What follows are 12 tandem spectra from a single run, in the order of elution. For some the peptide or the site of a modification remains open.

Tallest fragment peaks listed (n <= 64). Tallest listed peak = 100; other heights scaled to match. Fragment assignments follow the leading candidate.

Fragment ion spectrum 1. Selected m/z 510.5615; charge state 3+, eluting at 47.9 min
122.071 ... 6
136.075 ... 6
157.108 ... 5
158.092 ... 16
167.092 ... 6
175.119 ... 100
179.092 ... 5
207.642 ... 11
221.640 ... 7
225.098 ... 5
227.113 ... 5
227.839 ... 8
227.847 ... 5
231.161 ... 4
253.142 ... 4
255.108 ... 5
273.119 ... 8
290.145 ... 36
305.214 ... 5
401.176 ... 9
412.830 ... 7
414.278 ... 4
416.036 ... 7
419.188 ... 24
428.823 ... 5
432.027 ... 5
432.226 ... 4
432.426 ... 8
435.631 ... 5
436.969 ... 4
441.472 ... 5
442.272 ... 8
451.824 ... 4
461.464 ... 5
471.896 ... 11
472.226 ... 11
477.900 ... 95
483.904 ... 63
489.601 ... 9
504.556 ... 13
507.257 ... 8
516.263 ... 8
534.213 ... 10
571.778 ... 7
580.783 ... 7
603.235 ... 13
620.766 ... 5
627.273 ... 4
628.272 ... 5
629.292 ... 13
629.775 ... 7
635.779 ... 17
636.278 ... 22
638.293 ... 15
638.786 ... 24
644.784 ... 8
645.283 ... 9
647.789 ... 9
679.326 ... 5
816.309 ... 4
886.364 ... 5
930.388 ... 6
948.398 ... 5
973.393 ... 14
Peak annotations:
mz,ion
157.108,y1-H2O
158.092,y1-NH3
175.119,y1
221.640,b1^2
273.119,y2-NH3
290.145,y2
305.214,tag ion
401.176,y3-H2O
414.278,a1
419.188,y3
442.272,b1
477.900,parent-H3PO4^3
504.556,parent-H2O^3
507.257,b7-H3PO4^2
534.213,y4
571.778,b8-H3PO4^2
603.235,y5-H3PO4
620.766,b8^2
629.292,b9-H3PO4^2
ID: [TMTpro]-HSGSRS[Phospho]DEDR 0.60; or [TMTpro]-HS[Phospho]GSRSDEDR 0.25; or [TMTpro]-HSGS[Phospho]RSDEDR 0.10
The peaks do not settle the modification site.

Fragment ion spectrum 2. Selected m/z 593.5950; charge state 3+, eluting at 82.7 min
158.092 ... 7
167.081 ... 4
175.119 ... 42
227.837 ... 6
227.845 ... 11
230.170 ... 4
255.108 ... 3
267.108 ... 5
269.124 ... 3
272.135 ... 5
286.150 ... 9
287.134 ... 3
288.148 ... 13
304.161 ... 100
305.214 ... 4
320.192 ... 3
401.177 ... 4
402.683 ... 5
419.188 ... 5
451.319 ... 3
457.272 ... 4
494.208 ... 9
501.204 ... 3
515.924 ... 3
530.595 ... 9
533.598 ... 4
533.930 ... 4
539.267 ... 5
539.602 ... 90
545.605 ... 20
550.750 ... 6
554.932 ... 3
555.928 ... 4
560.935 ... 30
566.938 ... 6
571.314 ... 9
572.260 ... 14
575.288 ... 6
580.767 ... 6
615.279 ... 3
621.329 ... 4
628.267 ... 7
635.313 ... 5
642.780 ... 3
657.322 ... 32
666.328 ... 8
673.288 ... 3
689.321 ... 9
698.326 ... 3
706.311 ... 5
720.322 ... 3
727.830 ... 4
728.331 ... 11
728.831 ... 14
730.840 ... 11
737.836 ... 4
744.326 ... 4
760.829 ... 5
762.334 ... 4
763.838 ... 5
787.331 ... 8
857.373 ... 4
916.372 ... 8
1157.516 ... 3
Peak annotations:
mz,ion
158.092,y1-NH3
175.119,y1
272.135,DR internal
286.150,y2-H2O
287.134,y2-NH3
288.148,y4^2
304.161,y2
305.214,tag ion
401.177,y3-H2O
402.683,y6^2
419.188,y3
501.204,NDRD internal
560.935,parent-H3PO4^3
572.260,y9-NH3^2
575.288,y4
580.767,y9^2
615.279,y10-H3PO4^2
635.313,b3-H3PO4
673.288,y5-NH3
689.321,b9-H3PO4^2
787.331,y6-NH3
916.372,y7-NH3
ID: [TMTpro]-M[Oxidation]S[Phospho]NLENDRDER 0.99
Molecular formula: C60[13C]7H113N20[15N]2O30PS
Mass error: +0.3 ppm
Intensity explained: 46%
Bond coverage: 6 of 10
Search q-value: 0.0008

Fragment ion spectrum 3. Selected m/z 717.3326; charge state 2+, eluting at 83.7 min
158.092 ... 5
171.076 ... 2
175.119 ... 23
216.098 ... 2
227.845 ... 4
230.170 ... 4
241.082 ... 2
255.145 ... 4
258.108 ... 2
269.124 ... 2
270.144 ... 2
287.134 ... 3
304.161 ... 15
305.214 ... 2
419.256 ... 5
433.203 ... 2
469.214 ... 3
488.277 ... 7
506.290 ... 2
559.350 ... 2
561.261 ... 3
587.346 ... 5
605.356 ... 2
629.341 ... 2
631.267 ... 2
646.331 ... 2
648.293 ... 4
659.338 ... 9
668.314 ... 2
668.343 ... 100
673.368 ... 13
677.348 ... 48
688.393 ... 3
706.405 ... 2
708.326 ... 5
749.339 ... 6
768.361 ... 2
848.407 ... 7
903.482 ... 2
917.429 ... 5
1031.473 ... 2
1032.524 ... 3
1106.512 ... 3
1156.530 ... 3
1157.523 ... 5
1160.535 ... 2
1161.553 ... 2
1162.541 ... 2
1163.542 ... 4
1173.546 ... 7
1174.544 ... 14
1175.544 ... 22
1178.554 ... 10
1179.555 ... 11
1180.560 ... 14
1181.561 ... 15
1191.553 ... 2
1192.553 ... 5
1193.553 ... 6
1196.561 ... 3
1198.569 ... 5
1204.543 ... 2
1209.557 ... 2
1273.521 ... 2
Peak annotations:
mz,ion
158.092,y1-NH3
175.119,y1
216.098,SQ internal
258.108,QE internal
287.134,y2-NH3
304.161,y2
305.214,tag ion
419.256,b1
433.203,y3
488.277,b2-H3PO4
561.261,y4
587.346,b3-H3PO4
631.267,y5-NH3
648.293,y5
668.343,parent-H3PO4^2
688.393,b4-H3PO4
708.326,parent-H2O^2
749.339,y6
768.361,b4-H2O
848.407,y7
903.482,b6-H3PO4
917.429,y8-H3PO4
1032.524,b7-H3PO4
ID: [TMTpro]-NS[Phospho]VTSQEER 0.99
Molecular formula: C48[13C]7H94N15[15N]2O25P
Mass error: -0.9 ppm
Intensity explained: 46%
Bond coverage: 8 of 8
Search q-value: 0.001

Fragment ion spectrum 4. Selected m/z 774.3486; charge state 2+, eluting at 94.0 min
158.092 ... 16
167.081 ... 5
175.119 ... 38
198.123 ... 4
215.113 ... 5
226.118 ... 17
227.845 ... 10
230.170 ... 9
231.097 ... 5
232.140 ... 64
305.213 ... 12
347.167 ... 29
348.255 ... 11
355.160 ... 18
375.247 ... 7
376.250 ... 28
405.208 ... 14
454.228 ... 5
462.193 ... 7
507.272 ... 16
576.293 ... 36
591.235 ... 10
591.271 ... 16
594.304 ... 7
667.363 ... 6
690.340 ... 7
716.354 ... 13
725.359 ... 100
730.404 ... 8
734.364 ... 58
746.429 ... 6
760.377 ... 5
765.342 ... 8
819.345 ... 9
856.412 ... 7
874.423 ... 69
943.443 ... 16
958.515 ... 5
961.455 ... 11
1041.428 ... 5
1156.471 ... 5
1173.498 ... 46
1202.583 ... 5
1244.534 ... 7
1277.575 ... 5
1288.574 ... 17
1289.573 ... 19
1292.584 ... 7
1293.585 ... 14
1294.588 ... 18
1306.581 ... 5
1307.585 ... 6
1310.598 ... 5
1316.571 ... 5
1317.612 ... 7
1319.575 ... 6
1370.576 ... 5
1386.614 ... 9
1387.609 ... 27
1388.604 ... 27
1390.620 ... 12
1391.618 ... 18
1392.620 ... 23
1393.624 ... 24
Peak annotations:
mz,ion
158.092,y1-NH3
175.119,y1
305.213,tag ion
405.208,y3
507.272,b2
576.293,b3-H3PO4
591.271,y5
690.340,y6
725.359,parent-H3PO4^2
760.377,b5-H3PO4
765.342,parent-H2O^2
856.412,y8-H2O
874.423,y8
943.443,y9-H3PO4
1041.428,y9
1244.534,b9
ID: [TMTpro]-SDS[Phospho]PSVGETER 0.95
Molecular formula: C53[13C]7H100N15[15N]2O28P
Mass error: -0.7 ppm
Intensity explained: 35%
Bond coverage: 7 of 10
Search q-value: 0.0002
Probably co-isolated: [TMTpro]-APQEVEEDDGR, charge 2, m/z 774.88; its peaks: y2 232.140, y3 347.167, y4 462.193, y5 591.235, b4 730.404, y7 819.345, b6 958.515, y10 1173.498, b8 1202.583, b9 1317.612

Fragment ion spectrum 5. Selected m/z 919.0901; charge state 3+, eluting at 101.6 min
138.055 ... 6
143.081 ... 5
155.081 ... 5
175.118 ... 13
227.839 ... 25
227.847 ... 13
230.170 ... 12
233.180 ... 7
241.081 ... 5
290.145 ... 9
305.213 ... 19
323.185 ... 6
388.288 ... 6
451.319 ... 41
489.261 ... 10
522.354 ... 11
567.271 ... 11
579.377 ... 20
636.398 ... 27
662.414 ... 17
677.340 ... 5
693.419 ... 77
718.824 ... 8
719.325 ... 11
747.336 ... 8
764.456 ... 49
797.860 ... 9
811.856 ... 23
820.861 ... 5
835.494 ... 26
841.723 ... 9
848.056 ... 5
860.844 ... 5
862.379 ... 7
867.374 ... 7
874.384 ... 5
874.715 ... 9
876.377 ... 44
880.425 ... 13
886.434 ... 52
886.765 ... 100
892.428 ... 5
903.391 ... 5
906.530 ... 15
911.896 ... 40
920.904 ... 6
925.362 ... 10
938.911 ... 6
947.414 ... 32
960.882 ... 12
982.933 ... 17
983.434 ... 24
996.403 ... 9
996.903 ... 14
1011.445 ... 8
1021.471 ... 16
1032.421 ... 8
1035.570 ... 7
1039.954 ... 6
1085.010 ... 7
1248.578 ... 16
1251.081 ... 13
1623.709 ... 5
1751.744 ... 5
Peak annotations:
mz,ion
143.081,AA internal
305.213,tag ion
323.185,b3-H3PO4^2
451.319,y1
489.261,b2-H3PO4
522.354,y2
567.271,b7-H3PO4^2
579.377,y3
636.398,y4
693.419,y5
718.824,b10-H3PO4^2
719.325,b10-H3PO4^2 iso1
747.336,b11-H3PO4^2
764.456,y6
811.856,b12-H3PO4^2
835.494,y7
860.844,b12^2
876.377,b13-H3PO4^2
886.434,parent-H3PO4^3
886.765,parent-H3PO4^3 iso1
906.530,y8
911.896,b14-H3PO4^2
925.362,b13^2
947.414,b15-H3PO4^2
960.882,b14^2
982.933,b16-H3PO4^2
983.434,b16-H3PO4^2 iso1
996.403,b15^2
996.903,b15^2 iso1
1011.445,b17-H3PO4^2
1035.570,y9
1039.954,b18-H3PO4^2
1085.010,y19^2
1751.744,b13-H3PO4
ID: [TMTpro]-S[Phospho]DREETESSEGEEAAAGGGAK[TMTpro] 0.90; or [TMTpro]-SDREET[Phospho]ESSEGEEAAAGGGAK[TMTpro] 0.05
The peaks do not settle the modification site.
Molecular formula: C95[13C]14H178N27[15N]4O49P
Mass error: +0.2 ppm
Intensity explained: 73%
Bond coverage: 10 of 20

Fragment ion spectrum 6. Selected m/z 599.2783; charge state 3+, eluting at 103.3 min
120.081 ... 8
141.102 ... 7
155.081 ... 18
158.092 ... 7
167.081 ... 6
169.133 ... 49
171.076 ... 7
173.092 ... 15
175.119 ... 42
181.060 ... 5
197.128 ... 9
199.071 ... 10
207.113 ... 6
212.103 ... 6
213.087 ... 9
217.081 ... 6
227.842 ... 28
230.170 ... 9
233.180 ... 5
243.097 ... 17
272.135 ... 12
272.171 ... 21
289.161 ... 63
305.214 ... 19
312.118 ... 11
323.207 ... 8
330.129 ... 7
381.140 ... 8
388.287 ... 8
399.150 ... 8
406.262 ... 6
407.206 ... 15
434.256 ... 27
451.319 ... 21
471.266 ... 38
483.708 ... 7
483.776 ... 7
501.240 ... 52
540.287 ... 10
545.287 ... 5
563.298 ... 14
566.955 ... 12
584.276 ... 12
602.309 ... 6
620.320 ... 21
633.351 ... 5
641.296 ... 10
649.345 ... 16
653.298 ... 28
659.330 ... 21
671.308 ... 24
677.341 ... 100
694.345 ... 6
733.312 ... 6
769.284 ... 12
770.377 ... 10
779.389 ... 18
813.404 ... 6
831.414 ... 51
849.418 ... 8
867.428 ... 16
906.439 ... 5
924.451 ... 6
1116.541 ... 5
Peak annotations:
mz,ion
155.081,GP internal
158.092,y1-NH3
169.133,PV-CO internal
175.119,y1
197.128,PV internal
212.103,GGP internal
213.087,PD internal
272.135,y2-NH3
289.161,y2
305.214,tag ion
406.262,a1
434.256,b1
501.240,y4
545.287,b2-H2O
563.298,b2
584.276,y5-H3PO4
602.309,b3-H2O
620.320,b3
649.345,a4
659.330,b4-H2O
671.308,y6-H3PO4
677.341,b4
769.284,y6
770.377,y7-H3PO4
813.404,b6-H2O
831.414,b6
867.428,y8-H3PO4
924.451,y9-H3PO4
ID: [TMTpro]-EEGGPGPVST[Phospho]PDNR 0.95
Molecular formula: C65[13C]7H116N19[15N]2O30P
Mass error: +1.1 ppm
Intensity explained: 61%
Bond coverage: 9 of 13

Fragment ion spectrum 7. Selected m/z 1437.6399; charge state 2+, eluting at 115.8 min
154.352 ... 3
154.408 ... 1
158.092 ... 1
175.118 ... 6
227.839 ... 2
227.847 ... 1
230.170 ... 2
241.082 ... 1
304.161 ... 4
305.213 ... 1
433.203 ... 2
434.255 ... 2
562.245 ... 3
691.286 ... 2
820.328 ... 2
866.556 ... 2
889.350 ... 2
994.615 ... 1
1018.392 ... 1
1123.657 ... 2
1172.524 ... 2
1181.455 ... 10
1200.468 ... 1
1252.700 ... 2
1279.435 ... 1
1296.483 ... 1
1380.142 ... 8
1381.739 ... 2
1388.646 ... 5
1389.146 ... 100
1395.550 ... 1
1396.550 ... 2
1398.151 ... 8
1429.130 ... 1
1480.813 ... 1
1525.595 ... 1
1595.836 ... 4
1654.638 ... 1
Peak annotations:
mz,ion
158.092,y1-NH3
175.118,y1
304.161,y2
305.213,tag ion
433.203,y3
434.255,b1
562.245,y4
691.286,y5
820.328,y6
866.556,b2
889.350,y7-H3PO4
994.615,b3
1018.392,y8-H3PO4
1123.657,b4
1181.455,y9-H3PO4
1252.700,b5
1279.435,y9
1296.483,y10-H3PO4
1381.739,b6
1388.646,parent-H3PO4^2
1395.550,y11-H3PO4
1396.550,y11-H3PO4 iso1
1429.130,parent-NH3^2
1480.813,b7
1595.836,b8
ID: [TMTpro]-EK[TMTpro]QEEEVDYES[Phospho]EEEEER 0.99
Molecular formula: C104[13C]14H183N24[15N]4O52P
Mass error: +1.0 ppm
Intensity explained: 32%
Bond coverage: 14 of 16
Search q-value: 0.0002

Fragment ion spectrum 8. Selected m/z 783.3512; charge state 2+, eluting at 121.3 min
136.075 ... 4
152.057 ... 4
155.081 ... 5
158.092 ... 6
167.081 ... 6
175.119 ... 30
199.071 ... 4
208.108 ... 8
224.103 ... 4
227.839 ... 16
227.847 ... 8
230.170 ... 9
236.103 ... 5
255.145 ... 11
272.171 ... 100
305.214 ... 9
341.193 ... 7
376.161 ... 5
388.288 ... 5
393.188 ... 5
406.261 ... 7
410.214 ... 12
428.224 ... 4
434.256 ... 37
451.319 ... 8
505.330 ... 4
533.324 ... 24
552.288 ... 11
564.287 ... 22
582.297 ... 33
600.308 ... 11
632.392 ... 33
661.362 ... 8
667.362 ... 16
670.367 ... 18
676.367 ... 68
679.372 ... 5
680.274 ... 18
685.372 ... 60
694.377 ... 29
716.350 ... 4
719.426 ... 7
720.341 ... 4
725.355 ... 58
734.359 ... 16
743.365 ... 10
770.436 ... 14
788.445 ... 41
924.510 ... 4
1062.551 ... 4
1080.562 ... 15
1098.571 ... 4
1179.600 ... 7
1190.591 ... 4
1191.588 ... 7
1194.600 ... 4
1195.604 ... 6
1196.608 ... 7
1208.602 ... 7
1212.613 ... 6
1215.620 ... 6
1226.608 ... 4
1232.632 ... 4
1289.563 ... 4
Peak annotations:
mz,ion
155.081,PG internal
158.092,y1-NH3
175.119,y1
255.145,y2-NH3
272.171,y2
305.214,tag ion
341.193,y3-H3PO4
406.261,a1
428.224,y4-H3PO4
434.256,b1
505.330,a2
533.324,b2
582.297,y6-H3PO4
632.392,b3
680.274,y6
719.426,b4
734.359,parent-H3PO4^2
788.445,b5-H3PO4
ID: [TMTpro]-EVVSS[Phospho]PGSS[Phospho]PR 0.95
Molecular formula: C53[13C]7H103N15[15N]2O27P2
Mass error: +1.2 ppm
Intensity explained: 42%
Bond coverage: 7 of 10

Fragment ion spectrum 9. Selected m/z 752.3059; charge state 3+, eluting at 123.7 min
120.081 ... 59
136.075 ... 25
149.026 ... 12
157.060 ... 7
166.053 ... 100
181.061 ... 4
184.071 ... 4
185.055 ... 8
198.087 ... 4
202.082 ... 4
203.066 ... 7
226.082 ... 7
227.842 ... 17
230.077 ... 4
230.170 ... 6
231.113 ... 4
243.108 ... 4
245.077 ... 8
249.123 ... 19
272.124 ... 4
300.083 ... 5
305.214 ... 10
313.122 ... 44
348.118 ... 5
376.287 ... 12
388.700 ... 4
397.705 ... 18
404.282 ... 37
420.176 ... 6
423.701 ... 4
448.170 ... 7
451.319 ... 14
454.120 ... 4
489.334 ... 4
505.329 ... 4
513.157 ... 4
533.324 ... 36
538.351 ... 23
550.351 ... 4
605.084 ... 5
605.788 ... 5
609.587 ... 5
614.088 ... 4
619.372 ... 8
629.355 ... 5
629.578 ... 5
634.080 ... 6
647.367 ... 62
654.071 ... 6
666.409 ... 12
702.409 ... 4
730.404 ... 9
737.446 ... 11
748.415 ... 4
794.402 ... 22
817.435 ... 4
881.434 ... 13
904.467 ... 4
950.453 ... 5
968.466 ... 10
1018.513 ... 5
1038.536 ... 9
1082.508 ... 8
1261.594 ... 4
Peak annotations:
mz,ion
120.081,immonium F
166.053,y1
184.071,SN-H2O internal
185.055,DS-H2O internal
202.082,SN internal
203.066,DS internal
230.077,ND internal
243.108,NQ internal
245.077,DE internal
249.123,y2-CH4SO
305.214,tag ion
313.122,y2
376.287,a1
404.282,b1
505.329,a2
533.324,b2
619.372,a3
629.355,b3-H2O
647.367,b3
730.404,b4-CH4SO
794.402,b4
817.435,b5-CH4SO
881.434,b5
904.467,b6-CH4SO
950.453,b6-H2O
968.466,b6
1018.513,b7-CH4SO
1082.508,b7
1261.594,b9-CH4SO
ID: [TMTpro]-VENM[Oxidation]SSNQDGNDSDEFM[Oxidation] 0.99
Molecular formula: C82[13C]7H136N22[15N]2O40S2
Mass error: -0.2 ppm
Intensity explained: 66%
Bond coverage: 9 of 16
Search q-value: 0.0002

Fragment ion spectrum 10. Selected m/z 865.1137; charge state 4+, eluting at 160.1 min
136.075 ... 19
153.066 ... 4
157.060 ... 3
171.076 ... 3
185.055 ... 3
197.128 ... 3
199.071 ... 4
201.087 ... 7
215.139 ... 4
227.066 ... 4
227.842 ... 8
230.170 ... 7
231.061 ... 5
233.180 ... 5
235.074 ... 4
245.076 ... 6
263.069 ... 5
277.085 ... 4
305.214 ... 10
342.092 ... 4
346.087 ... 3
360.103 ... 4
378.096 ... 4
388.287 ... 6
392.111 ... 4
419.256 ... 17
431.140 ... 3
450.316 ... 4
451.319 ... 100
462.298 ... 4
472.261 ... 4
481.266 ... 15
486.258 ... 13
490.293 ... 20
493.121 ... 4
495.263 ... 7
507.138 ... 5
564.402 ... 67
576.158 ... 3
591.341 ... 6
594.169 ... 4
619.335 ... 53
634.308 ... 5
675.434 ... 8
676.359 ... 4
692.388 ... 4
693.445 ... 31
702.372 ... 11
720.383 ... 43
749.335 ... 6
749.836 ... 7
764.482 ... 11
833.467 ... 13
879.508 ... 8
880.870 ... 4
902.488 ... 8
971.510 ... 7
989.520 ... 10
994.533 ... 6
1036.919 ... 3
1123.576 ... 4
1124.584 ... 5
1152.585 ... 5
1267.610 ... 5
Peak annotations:
mz,ion
136.075,immonium Y
197.128,TL-H2O internal
201.087,AE internal
215.139,TL internal
227.066,DE-H2O internal
231.061,DD internal
235.074,SM[Oxidation] internal
245.076,DE internal
263.069,DM[Oxidation] internal
277.085,M[Oxidation]E internal
305.214,tag ion
342.092,EDD-H2O internal
346.087,DDD internal
360.103,EDD internal
378.096,DDM[Oxidation] internal
392.111,M[Oxidation]DE internal
419.256,b1
431.140,EDDA internal
451.319,y1
462.298,a2
490.293,b2
493.121,DDDM[Oxidation] internal
507.138,DM[Oxidation]DE internal
564.402,y2
591.341,a3
619.335,b3
675.434,y3-H2O
692.388,a4
693.445,y3
702.372,b4-H2O
720.383,b4
764.482,y4
833.467,b5
879.508,y5
902.488,b6-H3PO4
989.520,b7-H3PO4
994.533,y6
1123.576,y7
1124.584,y7 iso1
1152.585,b8-H3PO4
1267.610,b9-H3PO4
ID: [TMTpro]-NAETLS[Phospho]SYDDDM[Oxidation]DENSM[Oxidation]EDDAELK[TMTpro] 0.75; or [TMTpro]-NAETLSS[Phospho]YDDDM[Oxidation]DENSM[Oxidation]EDDAELK[TMTpro] 0.20
The peaks do not settle the modification site.

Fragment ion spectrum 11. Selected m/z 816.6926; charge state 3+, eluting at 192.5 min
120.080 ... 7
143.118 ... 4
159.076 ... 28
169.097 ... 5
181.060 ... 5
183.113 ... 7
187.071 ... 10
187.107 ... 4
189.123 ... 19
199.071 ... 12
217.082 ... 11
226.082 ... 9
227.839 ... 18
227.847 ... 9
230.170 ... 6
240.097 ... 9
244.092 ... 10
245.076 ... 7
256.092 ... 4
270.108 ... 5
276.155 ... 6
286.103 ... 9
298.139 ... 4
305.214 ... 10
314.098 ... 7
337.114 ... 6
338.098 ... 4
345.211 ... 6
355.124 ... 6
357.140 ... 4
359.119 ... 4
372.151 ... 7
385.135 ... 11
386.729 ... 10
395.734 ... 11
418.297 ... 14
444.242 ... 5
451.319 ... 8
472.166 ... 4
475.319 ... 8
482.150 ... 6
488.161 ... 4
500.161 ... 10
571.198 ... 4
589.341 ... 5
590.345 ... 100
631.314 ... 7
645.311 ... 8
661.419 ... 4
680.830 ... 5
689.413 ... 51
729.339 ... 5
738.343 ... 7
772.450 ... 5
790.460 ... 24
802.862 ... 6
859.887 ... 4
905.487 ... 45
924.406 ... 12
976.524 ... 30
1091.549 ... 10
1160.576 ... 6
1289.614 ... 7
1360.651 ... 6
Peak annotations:
mz,ion
159.076,SA internal
169.097,VS-H2O internal
187.071,DA internal
187.107,VS internal
189.123,y2
199.071,TD-H2O internal
217.082,TD internal
226.082,EN-H2O internal
244.092,EN internal
245.076,DE internal
276.155,y3
305.214,tag ion
359.119,DEN internal
372.151,NEQ internal
418.297,b1
475.319,b2
488.161,DENE internal
590.345,b3
661.419,a4
689.413,b4
729.339,y7-NH3
772.450,b5-H2O
790.460,b5
905.487,b6
976.524,b7
1091.549,b8
1160.576,b9-H3PO4
1289.614,b10-H3PO4
1360.651,b11-H3PO4
ID: [TMTpro]-LGDVTDADS[Phospho]EADENEQVSAV 0.99
Molecular formula: C90[13C]7H156N23[15N]2O46P
Mass error: +0.4 ppm
Intensity explained: 65%
Bond coverage: 10 of 19
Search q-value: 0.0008

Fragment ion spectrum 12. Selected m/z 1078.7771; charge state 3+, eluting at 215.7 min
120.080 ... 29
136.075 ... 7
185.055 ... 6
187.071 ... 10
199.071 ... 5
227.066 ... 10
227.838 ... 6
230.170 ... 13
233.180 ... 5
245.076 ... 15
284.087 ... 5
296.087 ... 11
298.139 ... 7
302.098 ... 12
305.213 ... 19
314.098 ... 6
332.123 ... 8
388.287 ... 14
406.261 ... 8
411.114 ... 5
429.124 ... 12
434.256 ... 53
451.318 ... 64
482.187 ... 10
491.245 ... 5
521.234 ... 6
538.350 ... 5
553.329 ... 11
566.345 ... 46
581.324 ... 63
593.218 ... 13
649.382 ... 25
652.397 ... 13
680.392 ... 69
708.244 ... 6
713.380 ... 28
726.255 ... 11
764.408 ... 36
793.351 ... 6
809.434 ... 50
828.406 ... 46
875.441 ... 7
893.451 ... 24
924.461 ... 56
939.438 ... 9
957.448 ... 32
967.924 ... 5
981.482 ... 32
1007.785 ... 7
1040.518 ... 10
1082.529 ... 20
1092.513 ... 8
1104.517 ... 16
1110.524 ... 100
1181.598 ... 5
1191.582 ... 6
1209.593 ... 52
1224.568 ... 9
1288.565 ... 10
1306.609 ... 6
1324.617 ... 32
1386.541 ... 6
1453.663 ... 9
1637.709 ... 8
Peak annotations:
mz,ion
120.080,immonium F
187.071,GE internal
227.066,ED-H2O internal
245.076,ED internal
284.087,EDG-H2O internal
302.098,EDG internal
305.213,tag ion
406.261,a1
434.256,b1
451.318,y1
553.329,a2
566.345,y2
581.324,b2
649.382,y3-CH4SO
652.397,a3
680.392,b3
713.380,y3
764.408,y4-CH4SO
809.434,b4
828.406,y4
893.451,y5-CH4SO
924.461,b5
939.438,y5-H2O
957.448,y5
981.482,b6
1040.518,y6-CH4SO
1082.529,a7
1092.513,b7-H2O
1104.517,y6
1110.524,b7
1181.598,a8
1191.582,b8-H2O
1209.593,b8
1288.565,y8-H3PO4
1306.609,b9-H2O
1324.617,b9
1386.541,y8
1453.663,b10
1637.709,b12-H3PO4
ID: [TMTpro]-EFVEDGEVDES[Phospho]DIS[Phospho]DFEDM[Oxidation]DK[TMTpro] 0.99
Molecular formula: C118[13C]14H200N24[15N]4O59P2S
Mass error: +1.2 ppm
Intensity explained: 84%
Bond coverage: 17 of 20
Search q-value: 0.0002

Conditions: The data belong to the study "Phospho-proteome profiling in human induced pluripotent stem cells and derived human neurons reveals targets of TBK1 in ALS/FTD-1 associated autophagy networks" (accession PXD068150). The sample comes from Homo sapiens. The study identifies TBK1 phosphorylation targets linked to ALS/FTD by comparing isogenic induced pluripotent stem cell lines with different TBK1 genotypes, both as proliferating stem cells and as induced excitatory neurons. Samples were multiplexed with TMTpro 18-plex labels and analysed by phosphoproteomics normalised to protein abundance. Sample conditions: method: TMTpro 18-plex, Orbitrap HCD MS2. Proteolysis: trypsin. The technique used to fragment the peptides was HCD.